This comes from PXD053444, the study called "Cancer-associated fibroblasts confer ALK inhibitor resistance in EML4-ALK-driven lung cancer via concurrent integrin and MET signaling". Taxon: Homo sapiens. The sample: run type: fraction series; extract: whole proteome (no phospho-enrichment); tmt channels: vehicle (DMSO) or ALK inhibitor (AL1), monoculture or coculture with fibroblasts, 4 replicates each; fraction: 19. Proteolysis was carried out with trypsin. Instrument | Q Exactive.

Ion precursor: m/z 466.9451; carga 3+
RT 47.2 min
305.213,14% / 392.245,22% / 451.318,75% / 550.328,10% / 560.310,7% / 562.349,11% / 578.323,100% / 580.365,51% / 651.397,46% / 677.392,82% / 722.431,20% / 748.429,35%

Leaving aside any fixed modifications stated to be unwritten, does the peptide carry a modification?
Yes, namely a TMTpro tag on the N-terminus and a TMTpro tag on K7.

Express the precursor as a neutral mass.
1397.813 Da, from (m/z − 1.00728) × 3.

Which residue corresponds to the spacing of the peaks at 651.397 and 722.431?
The observed gap, 71.034, agrees with the residue mass of alanine (A), 71.037.

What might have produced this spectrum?
(+304.21)-SWVAAEK(+304.21)
Chance of being right: 0.99

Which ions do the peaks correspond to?
m/z 305.213: whole tag
m/z 392.245: b1
m/z 451.318: y1
m/z 550.328: a2
m/z 560.310: b2-H2O
m/z 562.349: y2-H2O
m/z 578.323: b2
m/z 580.365: y2
m/z 651.397: y3
m/z 677.392: b3
m/z 722.431: y4
m/z 748.429: b4

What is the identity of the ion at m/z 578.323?
Peak m/z 578.323 -> b2: the first 2 residues (SW), charge 1+.

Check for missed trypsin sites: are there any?
The peptide contains none.

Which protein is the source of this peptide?
Myoferlin (MYOF, Q9NZM1), residues 1007 to 1013.

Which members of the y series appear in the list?
y1, y2, y3 and y4.